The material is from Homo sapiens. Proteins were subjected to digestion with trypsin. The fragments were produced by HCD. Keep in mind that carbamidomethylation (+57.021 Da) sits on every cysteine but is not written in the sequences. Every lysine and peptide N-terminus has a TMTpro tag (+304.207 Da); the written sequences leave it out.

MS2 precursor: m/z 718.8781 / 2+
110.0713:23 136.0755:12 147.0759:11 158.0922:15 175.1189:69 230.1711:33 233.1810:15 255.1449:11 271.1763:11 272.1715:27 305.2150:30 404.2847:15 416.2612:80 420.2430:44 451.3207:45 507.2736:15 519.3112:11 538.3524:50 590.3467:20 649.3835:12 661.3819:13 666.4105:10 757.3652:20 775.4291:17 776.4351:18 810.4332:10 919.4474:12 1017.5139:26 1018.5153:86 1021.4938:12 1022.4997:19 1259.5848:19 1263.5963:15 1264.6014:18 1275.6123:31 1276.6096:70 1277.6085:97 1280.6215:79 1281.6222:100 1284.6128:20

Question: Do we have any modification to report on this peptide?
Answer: No, none to report.

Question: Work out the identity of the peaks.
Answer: 158.0922 is y1-NH3; 175.1189 is y1; 271.1763 is y2-NH3; 305.2150 is tag ion; 416.2612 is y3; 420.2430 is b1; 519.3112 is b2; 590.3467 is b3; 661.3819 is b4; 775.4291 is b5; 1017.5139 is y9; 1021.4938 is b7

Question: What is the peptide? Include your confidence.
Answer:
1) DVAANMDQIR (99%)

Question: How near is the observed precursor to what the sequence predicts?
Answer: Theory gives m/z 718.8780; the error is then +0.2 ppm.

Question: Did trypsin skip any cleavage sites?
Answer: None.